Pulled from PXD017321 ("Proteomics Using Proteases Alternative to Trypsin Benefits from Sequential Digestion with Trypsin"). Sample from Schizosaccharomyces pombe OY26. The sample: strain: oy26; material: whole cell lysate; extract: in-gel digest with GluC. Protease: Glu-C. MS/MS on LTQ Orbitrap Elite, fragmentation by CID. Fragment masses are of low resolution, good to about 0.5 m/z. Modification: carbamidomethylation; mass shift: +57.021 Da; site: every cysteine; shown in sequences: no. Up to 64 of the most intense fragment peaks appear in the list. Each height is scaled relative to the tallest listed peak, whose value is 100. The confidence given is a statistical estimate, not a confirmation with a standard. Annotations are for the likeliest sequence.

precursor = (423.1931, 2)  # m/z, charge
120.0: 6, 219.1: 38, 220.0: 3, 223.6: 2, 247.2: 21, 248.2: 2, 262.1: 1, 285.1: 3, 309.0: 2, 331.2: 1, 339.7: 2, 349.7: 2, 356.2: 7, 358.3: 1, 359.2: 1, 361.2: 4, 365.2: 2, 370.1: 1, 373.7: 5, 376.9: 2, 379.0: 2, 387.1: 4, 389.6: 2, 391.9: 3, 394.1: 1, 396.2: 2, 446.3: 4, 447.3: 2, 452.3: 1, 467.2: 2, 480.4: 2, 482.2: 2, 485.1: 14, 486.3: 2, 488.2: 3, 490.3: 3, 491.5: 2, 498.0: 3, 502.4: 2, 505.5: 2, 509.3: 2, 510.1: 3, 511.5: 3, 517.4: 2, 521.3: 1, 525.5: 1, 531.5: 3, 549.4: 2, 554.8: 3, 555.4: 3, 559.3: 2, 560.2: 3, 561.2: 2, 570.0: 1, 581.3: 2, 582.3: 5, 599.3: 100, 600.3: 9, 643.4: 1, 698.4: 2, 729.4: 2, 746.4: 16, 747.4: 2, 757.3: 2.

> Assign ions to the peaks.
{"y2": 285.1, "y3": 356.2, "y4": 485.1, "y5": 599.3, "y6": 746.4, "y6++": 373.7, "b2": 247.2, "b3": 361.2, "b4": 490.3, "b6": 698.4, "y4-H2O": 467.2, "y5-H2O": 581.3, "y5-NH3": 582.3, "y6-NH3": 729.4, "a2": 219.1, "imm(F)": 120.0, "y4 iso1": 486.3, "y5 iso1": 600.3, "y6 iso1": 747.4}

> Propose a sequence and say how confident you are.
VFNEAHE, probability 99%

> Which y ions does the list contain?
y2, y3, y4, y5 and y6.

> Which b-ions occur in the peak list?
b2, b3, b4 and b6.

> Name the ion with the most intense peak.
Ion y5 is the peak at m/z 599.3: the last 5 residues (NEAHE), charge 1+.

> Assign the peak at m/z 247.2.
At m/z 247.2 the ion is b2, which denotes the first 2 residues (VF), charge 1+.